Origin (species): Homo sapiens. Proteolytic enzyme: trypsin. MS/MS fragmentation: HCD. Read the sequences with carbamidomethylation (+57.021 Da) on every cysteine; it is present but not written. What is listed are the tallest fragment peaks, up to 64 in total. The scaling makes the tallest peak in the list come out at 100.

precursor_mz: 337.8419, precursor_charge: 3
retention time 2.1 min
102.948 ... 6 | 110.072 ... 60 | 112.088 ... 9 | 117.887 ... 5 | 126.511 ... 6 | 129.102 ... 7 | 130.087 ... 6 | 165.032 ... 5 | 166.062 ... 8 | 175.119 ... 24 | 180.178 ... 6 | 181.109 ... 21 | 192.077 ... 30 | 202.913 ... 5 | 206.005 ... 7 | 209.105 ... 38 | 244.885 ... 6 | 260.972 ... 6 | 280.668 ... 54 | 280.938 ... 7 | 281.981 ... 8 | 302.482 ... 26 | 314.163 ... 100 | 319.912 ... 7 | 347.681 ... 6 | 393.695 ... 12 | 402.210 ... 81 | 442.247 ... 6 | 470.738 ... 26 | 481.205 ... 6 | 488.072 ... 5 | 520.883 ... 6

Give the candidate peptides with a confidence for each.
#1 AHQDTQRR (confidence 0.95)

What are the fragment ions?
{"110.072": "H immonium", "112.088": "R-NH3 immonium", "175.119": "y1", "181.109": "a2", "209.105": "b2", "280.668": "y4^2", "314.163": "y7^3", "393.695": "y6-NH3^2", "402.210": "y6^2", "470.738": "y7^2"}